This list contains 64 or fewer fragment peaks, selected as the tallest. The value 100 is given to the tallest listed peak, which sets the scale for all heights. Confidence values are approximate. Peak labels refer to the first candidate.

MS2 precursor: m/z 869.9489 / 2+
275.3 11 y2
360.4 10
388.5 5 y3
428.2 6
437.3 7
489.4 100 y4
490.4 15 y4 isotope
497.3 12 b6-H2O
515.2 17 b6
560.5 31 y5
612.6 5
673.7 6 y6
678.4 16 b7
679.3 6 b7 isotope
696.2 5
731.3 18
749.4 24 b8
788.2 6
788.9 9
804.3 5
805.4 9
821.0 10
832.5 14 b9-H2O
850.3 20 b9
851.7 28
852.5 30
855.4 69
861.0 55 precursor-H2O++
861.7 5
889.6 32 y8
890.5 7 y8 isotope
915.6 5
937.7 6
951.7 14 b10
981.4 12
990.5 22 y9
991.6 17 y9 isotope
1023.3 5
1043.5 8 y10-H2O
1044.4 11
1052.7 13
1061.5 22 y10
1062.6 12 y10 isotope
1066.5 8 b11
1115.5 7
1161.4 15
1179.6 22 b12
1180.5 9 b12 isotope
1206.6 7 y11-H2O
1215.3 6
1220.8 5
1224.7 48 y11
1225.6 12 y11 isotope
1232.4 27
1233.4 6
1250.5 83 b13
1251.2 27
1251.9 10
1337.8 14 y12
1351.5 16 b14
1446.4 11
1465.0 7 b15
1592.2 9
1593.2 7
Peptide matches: {"SDGAALYATTDLATIQK": 0.99}
PTMs: none
Monoisotopic mass: 1737.8785 Da
Precursor mass error: +2.7 ppm
Intensity explained: 63%
Bonds covered: 11 of 16
Measured neutral mass: 1737.883 Da
Residues whose order the peaks leave open: S1-A5, Q16-K17

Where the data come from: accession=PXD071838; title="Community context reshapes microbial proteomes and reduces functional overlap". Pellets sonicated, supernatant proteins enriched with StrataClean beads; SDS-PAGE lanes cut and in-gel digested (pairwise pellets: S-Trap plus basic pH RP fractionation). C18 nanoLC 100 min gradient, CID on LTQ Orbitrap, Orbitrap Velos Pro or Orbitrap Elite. Protease for the digest: trypsin. Method used for fragmentation: CID. Fragment masses are of low resolution, good to about 0.5 m/z.